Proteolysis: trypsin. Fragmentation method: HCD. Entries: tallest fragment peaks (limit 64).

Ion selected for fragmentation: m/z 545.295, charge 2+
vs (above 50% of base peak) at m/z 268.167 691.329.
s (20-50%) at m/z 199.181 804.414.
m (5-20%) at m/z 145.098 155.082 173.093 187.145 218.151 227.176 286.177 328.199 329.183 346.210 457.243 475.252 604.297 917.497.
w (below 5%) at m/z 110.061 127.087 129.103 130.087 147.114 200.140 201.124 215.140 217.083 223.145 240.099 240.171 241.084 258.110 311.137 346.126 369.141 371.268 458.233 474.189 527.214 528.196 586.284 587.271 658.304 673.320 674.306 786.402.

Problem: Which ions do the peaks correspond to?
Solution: y1 147.114 | y2 218.151 | y3 346.210 | y4 475.252 | y5 604.297 | y6 691.329 | y7 804.414 | y8 917.497 | b2 173.093 | b3 286.177 | y1-18 129.103 | y1-17 130.087 | y2-18 200.140 | y2-17 201.124 | y3-18 328.199 | y3-17 329.183 | y4-18 457.243 | y5-18 586.284 | y5-17 587.271 | y6-18 673.320 | y6-17 674.306 | y7-18 786.402 | b2-18 155.082 | b3-18 268.167 | a2 145.098 | internal TI-28 187.145 | internal II-28 199.181 | internal TI 215.140 | internal SE 217.083 | internal II 227.176 | internal Q(deam)Q 258.110 | internal SEQ(deam) 346.126 | internal SEQ(deam)Q 474.189

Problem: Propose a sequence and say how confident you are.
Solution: ATIISEQ(deam)QAK (98%)

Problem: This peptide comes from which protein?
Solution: Signal transducer and activator of transcription 5A (STAT5A, P42229), residues 371 to 380; it is shared, with other genes numbering 1.

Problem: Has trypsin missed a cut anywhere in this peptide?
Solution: None present.